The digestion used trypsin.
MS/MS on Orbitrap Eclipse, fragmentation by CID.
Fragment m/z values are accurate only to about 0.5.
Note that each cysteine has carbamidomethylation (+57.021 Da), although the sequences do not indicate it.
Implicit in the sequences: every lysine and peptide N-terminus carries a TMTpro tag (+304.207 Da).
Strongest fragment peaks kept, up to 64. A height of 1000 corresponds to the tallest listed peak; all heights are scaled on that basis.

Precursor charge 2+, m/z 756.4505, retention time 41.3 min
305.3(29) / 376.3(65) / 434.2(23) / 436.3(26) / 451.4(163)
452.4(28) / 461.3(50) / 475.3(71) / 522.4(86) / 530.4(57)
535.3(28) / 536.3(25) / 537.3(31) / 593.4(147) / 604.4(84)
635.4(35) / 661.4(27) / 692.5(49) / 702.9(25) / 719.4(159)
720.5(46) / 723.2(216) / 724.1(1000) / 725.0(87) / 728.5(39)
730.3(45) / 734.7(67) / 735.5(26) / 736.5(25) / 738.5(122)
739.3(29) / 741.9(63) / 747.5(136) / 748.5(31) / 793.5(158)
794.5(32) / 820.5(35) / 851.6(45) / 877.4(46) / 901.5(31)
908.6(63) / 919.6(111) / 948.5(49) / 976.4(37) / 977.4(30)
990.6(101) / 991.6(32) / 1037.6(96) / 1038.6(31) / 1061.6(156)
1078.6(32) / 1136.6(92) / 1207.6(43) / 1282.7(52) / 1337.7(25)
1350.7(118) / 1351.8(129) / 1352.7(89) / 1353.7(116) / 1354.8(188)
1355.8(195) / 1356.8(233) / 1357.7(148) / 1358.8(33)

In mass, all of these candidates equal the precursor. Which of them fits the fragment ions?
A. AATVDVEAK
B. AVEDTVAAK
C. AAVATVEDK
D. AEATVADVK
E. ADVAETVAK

B
Matched b and y ions: 6 for A, 16 for B, 5 for C, 5 for D and 9 for E.

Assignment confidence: 99%
Assigned peaks: 451.4 y1; 522.4 y2; 593.4 y3; 692.5 y4; 793.5 y5; 908.6 y6; 1037.6 y7; 1136.6 y8; 376.3 b1; 475.3 b2; 604.4 b3; 719.4 b4; 820.5 b5; 919.6 b6; 990.6 b7; 1061.6 b8; 901.5 b6-H2O; 747.5 prec-H2O 2+; 452.4 y1 isotope; 720.5 b4 isotope; 794.5 y5 isotope; 991.6 b7 isotope; 1038.6 y7 isotope